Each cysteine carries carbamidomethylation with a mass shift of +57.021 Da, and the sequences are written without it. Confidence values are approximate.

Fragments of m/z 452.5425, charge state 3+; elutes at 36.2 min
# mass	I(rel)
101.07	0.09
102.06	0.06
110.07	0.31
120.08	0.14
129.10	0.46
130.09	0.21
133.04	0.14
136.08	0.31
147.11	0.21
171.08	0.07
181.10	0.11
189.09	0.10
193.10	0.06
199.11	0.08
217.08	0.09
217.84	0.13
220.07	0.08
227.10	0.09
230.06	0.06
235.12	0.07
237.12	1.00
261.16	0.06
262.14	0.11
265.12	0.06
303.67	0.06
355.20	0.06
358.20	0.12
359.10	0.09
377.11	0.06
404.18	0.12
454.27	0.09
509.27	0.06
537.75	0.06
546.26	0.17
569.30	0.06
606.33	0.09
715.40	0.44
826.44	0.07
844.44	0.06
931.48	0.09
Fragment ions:
| m/z | ion |
|---|---|
| 147.11 | y(1) +K |
| 262.14 | y(2) +D |
| 715.40 | y(6) |
| 358.20 | y(6)(2+) |
| 844.44 | y(7) +E |
| 931.48 | y(8) +S |
| 546.26 | y(9)(2+) +C |
| 265.12 | b(2) +TY |
| 129.10 | y(1)-H2O |
| 130.09 | y(1)-NH3 |
| 826.44 | y(7)-H2O |
| 537.75 | y(9)-NH3(2+) |
| 237.12 | a(2) |
| 189.09 | int SE-CO |
| 199.11 | int EP-CO |
| 217.08 | int SE |
| 227.10 | int EP |
| 355.20 | int PEK |
| 359.10 | int CSE-H2O |
| 377.11 | int CSE |
| 454.27 | int PEKV |
| 569.30 | int PEKVD |
| 102.06 | imm E |
| 133.04 | imm C(cam) |
| 136.08 | imm Y |
Matches: {"TYCSEPEKVDK": 0.99}
PTMs: only the fixed ones; Formula: C57H90N14O22S; Precursor mass error: -1.3 ppm; Matched intensity: 74%; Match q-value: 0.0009; From protein: Ceruloplasmin (CP, P00450); Residues the ladder does not order: T1-Y2, P6-V9

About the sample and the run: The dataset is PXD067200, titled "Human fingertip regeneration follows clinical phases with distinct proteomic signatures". Taxon: Homo sapiens. The sample: material: wound fluid; clinical group: fingertip amputation wound; treatment: silicone finger cap. Enzymatic digestion was performed using trypsin. The mass spectrometer used for acquisition was Q Exactive HF.